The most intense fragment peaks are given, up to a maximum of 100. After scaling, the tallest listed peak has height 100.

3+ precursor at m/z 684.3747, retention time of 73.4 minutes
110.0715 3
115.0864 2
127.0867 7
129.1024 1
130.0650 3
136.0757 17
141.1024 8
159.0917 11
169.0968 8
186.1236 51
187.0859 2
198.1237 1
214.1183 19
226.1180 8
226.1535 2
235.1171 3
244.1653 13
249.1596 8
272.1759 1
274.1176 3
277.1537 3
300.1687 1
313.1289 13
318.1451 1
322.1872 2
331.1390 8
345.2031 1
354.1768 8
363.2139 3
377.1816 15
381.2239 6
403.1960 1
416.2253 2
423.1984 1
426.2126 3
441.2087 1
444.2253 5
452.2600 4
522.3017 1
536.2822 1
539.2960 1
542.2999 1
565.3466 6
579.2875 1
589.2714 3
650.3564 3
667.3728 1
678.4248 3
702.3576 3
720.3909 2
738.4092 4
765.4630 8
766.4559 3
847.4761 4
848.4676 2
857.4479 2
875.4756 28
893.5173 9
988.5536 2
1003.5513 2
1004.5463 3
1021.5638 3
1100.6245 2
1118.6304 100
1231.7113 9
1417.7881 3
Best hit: NVYIGSWLPQQSILAHPK
Est. probability: 99%
Modifications: none; Calculated monoisotopic mass: 2050.1000 Da
Assignments: {"110.0715": "imm. H", "129.1024": "y1-H2O", "136.0757": "imm. Y", "159.0917": "imm. W", "186.1236": "a2", "198.1237": "internal PQ-CO", "214.1183": "b2", "226.1180": "internal PQ", "226.1535": "y2-H2O", "235.1171": "internal HP", "244.1653": "y2", "249.1596": "internal YI-CO", "272.1759": "internal WL-CO", "274.1176": "internal SW", "277.1537": "internal YI", "300.1687": "internal WL", "313.1289": "internal GSW-H2O", "322.1872": "internal LAH", "331.1390": "internal GSW", "354.1768": "internal PQQ", "363.2139": "y3-H2O", "377.1816": "b3", "381.2239": "y3", "441.2087": "internal PQQS", "444.2253": "internal IGSW", "452.2600": "y4", "565.3466": "y5", "667.3728": "internal PQQSIL", "678.4248": "y6", "765.4630": "y7", "893.5173": "y8", "1004.5463": "y9-NH3", "1100.6245": "y10-H2O", "1118.6304": "y10", "1231.7113": "y11", "1417.7881": "y12"}

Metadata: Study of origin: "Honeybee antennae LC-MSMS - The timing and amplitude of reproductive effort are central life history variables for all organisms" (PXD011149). The sample was taken from Apis mellifera. Proteolysis was carried out with trypsin. Mass spectrometer: Q Exactive.